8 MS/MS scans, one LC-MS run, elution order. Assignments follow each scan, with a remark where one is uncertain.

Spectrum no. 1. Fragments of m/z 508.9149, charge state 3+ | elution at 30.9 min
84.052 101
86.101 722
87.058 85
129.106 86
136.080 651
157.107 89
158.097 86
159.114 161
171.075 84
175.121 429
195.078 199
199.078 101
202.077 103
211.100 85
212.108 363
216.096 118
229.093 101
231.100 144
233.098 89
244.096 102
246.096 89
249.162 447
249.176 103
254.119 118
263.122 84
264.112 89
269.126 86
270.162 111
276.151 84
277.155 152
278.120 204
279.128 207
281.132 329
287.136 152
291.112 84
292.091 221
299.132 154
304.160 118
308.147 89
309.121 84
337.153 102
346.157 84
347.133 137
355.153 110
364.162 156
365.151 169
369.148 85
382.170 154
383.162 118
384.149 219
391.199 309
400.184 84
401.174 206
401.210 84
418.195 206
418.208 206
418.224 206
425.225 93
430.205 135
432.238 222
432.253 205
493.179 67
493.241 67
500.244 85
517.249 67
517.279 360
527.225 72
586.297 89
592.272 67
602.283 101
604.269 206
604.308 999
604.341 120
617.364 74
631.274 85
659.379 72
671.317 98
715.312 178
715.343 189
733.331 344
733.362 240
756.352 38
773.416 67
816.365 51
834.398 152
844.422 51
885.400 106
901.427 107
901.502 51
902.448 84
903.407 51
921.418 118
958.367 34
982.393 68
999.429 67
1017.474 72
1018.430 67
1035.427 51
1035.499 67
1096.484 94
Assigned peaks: 175.121 = y1, 304.160 = y2, 418.208 = y3, 517.279 = y4, 604.308 = y5, 834.398 = y7, 921.418 = y8, 277.155 = b2, 391.199 = b3, 602.283 = b5, 157.107 = y1-H2O, 287.136 = y2-NH3, 401.174 = y3-NH3, 500.244 = y4-NH3, 586.297 = y5-H2O, 715.343 = y6-H2O, 903.407 = y8-H2O, 1017.474 = y9-H2O, 1018.430 = y9-NH3, 671.317 = b6-H2O, 249.162 = a2, 400.184 = internal PNST
Top candidate: IYNPNSTESVNER via the M+2 peak
Chance of being right: 0.98
Modifications: none
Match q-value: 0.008
Order not fixed by the main ion series: I1-Y2, P4-N5, T7-E8

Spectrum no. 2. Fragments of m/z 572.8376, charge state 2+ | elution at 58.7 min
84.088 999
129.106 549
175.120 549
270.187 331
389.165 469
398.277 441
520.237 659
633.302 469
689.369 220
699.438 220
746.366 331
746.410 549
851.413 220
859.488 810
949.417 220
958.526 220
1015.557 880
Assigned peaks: 175.120 = y1, 520.237 = y4, 633.302 = y5, 746.410 = y6, 859.488 = y7, 1015.557 = y9, 398.277 = b4, 389.165 = y3-NH3
Top candidate: KGVILINC[Carbamidomethyl]AR via the M+1 peak
Chance of being right: 0.50
Other possibilities: KGVILLNC[Carbamidomethyl]AR via the M+1 peak, probability 0.50

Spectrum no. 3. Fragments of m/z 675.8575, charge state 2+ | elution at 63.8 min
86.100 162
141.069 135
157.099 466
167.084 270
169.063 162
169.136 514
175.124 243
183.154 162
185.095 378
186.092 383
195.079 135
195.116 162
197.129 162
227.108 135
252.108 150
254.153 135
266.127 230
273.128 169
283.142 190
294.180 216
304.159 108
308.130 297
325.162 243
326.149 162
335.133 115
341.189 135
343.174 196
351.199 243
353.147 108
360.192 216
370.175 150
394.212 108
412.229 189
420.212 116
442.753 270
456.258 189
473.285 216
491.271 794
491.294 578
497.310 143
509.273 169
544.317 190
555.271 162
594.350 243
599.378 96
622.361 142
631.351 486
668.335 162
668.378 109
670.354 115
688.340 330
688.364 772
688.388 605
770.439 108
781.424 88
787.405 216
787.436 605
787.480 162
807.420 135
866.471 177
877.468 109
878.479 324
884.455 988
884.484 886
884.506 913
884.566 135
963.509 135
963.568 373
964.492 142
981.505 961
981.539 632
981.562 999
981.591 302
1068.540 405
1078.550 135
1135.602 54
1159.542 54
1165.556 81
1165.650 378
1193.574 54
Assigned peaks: 360.192 = y3, 473.285 = y4, 544.317 = y5, 631.351 = y6, 688.364 = y7, 787.436 = y8, 884.484 = y9, 442.753 = y9++, 981.539 = y10, 491.271 = y10++, 1165.650 = y12, 283.142 = b3, 370.175 = b4, 343.174 = y3-NH3, 456.258 = y4-NH3, 670.354 = y7-H2O, 866.471 = y9-H2O, 169.063 = b2-NH3, 353.147 = b4-NH3, 294.180 = internal PPV, 351.199 = internal PPVG
Top candidate: ANPSPPVGSALGQR
Chance of being right: 0.75

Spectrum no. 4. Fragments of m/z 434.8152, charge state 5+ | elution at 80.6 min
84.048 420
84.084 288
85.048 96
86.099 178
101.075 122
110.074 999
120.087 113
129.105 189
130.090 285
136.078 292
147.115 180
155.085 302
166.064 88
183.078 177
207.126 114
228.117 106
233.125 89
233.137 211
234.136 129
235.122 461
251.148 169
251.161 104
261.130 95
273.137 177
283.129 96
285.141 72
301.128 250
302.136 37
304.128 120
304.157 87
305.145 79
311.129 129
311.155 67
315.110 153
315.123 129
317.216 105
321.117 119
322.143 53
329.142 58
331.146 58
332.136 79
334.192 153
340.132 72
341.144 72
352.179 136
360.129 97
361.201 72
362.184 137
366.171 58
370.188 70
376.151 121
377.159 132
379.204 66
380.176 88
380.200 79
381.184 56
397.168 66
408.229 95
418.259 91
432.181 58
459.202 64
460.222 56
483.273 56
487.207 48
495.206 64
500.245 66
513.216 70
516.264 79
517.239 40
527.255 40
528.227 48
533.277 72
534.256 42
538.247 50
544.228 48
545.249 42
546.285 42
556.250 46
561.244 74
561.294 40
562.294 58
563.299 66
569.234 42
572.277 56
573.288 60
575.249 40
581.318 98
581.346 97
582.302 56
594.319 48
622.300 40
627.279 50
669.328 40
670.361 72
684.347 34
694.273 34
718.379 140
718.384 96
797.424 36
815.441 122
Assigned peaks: 147.115 = y1, 317.216 = y3, 418.259 = y4, 581.318 = y5, 718.384 = y6, 815.441 = y7, 408.229 = y7++, 329.142 = b3, 797.424 = y7-H2O, 183.078 = b2-H2O, 311.129 = b3-H2O, 561.244 = b10-H2O++, 86.099 = immonium L/I, 136.078 = immonium Y
Top candidate: EAQLHPYDGQTNPHYTGLK via the M+1 peak
Chance of being right: 0.55
Other possibilities: EAQLHPYDGQTN[Deamidated]PHYTGLK, probability 0.10

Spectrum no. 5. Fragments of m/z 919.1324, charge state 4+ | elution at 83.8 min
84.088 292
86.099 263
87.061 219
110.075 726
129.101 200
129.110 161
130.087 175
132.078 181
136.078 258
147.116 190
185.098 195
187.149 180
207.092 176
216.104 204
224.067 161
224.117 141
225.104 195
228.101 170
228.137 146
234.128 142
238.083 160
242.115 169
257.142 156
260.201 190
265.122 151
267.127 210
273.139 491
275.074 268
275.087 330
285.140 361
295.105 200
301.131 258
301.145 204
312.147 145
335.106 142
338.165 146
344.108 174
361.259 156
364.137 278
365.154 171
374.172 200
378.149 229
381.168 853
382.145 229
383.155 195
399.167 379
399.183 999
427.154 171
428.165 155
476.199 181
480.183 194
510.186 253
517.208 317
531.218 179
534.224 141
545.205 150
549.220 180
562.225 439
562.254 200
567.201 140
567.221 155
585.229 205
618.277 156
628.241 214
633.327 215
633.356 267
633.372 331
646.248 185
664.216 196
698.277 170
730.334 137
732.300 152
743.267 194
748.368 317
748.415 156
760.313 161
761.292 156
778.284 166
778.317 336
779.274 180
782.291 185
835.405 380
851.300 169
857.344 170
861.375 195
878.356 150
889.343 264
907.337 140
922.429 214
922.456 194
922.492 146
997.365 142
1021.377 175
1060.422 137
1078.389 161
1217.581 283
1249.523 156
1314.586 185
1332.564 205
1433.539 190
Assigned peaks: 260.201 = y2, 633.356 = y6, 835.405 = y8, 922.456 = y9, 1217.581 = y12, 861.375 = y17++, 399.183 = b3, 778.317 = b6, 129.101 = y1-H2O, 130.087 = y1-NH3, 1314.586 = y13-H2O, 381.168 = b3-H2O, 382.145 = b3-NH3, 545.205 = b4-NH3, 760.313 = b6-H2O, 761.292 = b6-NH3, 889.343 = b7-H2O, 1060.422 = b9-H2O, 517.208 = internal HYTD, 136.078 = immonium Y
Top candidate: NFHYTDENGNGTTINC[Carbamidomethyl]GGSTNSDGTHSSN[Deamidated]GTNTLK
Chance of being right: 0.55

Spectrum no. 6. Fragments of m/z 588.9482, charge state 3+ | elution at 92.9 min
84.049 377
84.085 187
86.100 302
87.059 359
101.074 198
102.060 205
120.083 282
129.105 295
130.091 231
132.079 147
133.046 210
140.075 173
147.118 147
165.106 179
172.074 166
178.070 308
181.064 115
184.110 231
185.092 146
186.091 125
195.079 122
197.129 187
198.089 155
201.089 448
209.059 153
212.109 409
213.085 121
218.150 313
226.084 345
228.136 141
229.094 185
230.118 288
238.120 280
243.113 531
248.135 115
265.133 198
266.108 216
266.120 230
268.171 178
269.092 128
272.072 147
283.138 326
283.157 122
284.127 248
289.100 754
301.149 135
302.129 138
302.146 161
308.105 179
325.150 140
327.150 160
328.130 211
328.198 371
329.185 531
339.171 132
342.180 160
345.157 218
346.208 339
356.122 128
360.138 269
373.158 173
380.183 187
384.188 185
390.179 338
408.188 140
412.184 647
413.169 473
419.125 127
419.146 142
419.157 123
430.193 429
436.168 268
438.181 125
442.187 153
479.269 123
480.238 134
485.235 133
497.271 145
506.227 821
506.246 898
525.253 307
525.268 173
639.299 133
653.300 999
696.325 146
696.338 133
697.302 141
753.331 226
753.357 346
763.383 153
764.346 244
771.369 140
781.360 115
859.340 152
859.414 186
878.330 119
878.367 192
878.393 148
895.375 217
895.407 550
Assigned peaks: none made
Top candidate: unidentified

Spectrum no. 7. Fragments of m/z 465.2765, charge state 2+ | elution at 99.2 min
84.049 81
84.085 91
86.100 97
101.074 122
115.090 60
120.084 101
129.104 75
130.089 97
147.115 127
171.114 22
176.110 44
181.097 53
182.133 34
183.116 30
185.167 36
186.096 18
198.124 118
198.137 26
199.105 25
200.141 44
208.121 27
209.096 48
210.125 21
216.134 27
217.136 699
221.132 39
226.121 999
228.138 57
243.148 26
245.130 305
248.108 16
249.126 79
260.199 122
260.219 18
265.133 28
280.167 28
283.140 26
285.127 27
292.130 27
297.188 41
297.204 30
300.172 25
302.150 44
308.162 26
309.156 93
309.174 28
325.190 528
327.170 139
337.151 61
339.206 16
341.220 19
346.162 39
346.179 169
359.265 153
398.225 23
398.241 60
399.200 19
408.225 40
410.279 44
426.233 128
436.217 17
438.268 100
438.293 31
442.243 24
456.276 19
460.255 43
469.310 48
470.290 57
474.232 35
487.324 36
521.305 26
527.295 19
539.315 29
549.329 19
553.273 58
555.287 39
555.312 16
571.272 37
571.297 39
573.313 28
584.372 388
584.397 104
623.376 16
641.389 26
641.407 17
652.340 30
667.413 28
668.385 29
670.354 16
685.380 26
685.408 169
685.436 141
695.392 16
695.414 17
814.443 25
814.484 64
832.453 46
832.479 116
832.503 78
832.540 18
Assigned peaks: 147.115 = y1, 260.199 = y2, 359.265 = y3, 487.324 = y4, 584.372 = y5, 685.436 = y6, 832.503 = y7, 245.130 = b2, 346.179 = b3, 571.297 = b5, 670.354 = b6, 129.104 = y1-H2O, 130.089 = y1-NH3, 470.290 = y4-NH3, 667.413 = y6-H2O, 668.385 = y6-NH3, 814.484 = y7-H2O, 553.273 = b5-H2O, 652.340 = b6-H2O, 217.136 = a2, 456.276 = p-H2O++, 309.156 = internal TPQ-H2O, 325.190 = internal PQV, 327.170 = internal TPQ, 341.220 = internal QVL, 120.084 = immonium F
Top candidate: PFTPQVLK
Chance of being right: 0.99
Modifications: none
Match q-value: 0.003
Order not fixed by the main ion series: none

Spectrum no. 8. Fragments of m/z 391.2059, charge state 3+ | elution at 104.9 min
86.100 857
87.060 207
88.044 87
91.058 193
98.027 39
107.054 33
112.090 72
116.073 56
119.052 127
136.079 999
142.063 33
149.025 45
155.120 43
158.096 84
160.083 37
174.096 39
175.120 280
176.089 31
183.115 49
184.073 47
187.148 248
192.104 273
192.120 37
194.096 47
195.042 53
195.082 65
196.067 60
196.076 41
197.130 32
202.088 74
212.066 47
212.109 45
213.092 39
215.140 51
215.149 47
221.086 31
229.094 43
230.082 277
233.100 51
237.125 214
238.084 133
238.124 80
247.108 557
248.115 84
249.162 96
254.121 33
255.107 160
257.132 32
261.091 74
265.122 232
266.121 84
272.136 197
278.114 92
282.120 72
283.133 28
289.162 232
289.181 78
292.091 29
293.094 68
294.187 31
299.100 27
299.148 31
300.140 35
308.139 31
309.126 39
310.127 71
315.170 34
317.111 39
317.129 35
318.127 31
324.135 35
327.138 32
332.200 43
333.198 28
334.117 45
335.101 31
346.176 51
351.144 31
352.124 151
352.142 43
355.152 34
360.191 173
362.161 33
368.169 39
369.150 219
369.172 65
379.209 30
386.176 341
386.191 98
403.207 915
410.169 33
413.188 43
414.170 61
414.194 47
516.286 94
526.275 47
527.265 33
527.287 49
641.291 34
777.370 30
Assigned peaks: 175.120 = y1, 289.162 = y2, 403.207 = y3, 516.286 = y4, 265.122 = b2, 272.136 = y2-NH3, 386.176 = y3-NH3, 247.108 = b2-H2O, 360.191 = b3-H2O, 237.125 = a2
Top candidate: YTIYNINNR via the M+1 peak
Chance of being right: 0.95
Modifications: none
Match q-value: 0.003
Order not fixed by the main ion series: Y1-T2, I3-N5

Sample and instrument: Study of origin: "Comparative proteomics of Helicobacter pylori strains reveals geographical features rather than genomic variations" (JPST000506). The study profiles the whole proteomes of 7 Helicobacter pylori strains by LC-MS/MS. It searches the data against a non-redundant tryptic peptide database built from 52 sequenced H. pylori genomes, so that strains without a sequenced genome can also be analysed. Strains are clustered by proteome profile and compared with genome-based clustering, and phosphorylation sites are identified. Recorded for this sample: organism: Helicobacter pylori. The protein sample was treated with trypsin for digestion.